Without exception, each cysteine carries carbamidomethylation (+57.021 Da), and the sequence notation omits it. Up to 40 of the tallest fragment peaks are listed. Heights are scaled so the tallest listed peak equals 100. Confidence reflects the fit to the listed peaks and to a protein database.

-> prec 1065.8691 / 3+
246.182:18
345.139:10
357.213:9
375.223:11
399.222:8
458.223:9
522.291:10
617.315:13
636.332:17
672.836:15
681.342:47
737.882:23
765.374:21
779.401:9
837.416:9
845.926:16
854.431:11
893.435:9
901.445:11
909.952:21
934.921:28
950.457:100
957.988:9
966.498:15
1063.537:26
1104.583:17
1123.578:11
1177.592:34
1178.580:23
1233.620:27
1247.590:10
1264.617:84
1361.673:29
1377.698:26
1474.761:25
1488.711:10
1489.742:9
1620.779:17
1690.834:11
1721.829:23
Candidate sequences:
1. TPTVLQNHNVEQITDQLSNLGQENFEVK [secure]
Mods: none
Precursor error: +0.3 ppm
From protein: Protein transport protein Sec31A (NEZAVI_LOCUS9602, A0A9P0HEH4)
Precursor neutral mass: 3194.585 Da
Order taken from the database: T1-V4, L5-V10, V27-K28
Explained peaks:
m/z 246.182: y2
m/z 345.139: int(TDQ)
m/z 357.213: y3-18
m/z 375.223: y3
m/z 399.222: b4
m/z 458.223: int(QITD)
m/z 522.291: y4
m/z 617.315: b11(2+)
m/z 636.332: y5
m/z 672.836: b12-17(2+)
m/z 681.342: b12(2+)
m/z 737.882: b13(2+)
m/z 765.374: y6
m/z 779.401: b14-18(2+)
m/z 837.416: b15-17(2+)
m/z 845.926: b15(2+)
m/z 893.435: y7
m/z 901.445: b16-17(2+)
m/z 909.952: b16(2+)
m/z 950.457: y8
m/z 957.988: b17-17(2+)
m/z 966.498: b17(2+)
m/z 1063.537: y9
m/z 1104.583: b10
m/z 1123.578: b20(2+)
m/z 1177.592: y10
m/z 1233.620: b11
m/z 1247.590: y11-17
m/z 1264.617: y11
m/z 1361.673: b12
m/z 1377.698: y12
m/z 1474.761: b13
m/z 1488.711: y13-17
m/z 1620.779: y14
m/z 1690.834: b15
m/z 1721.829: y15

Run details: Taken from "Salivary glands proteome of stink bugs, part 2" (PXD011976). Biological source: Nezara viridula. Sample details: material: salivary glands; sex and stage: mature female; extract: soluble protein extract, trypsin digest. The proteins underwent trypsin digestion. Tandem mass spectra were obtained on Q Exactive Plus.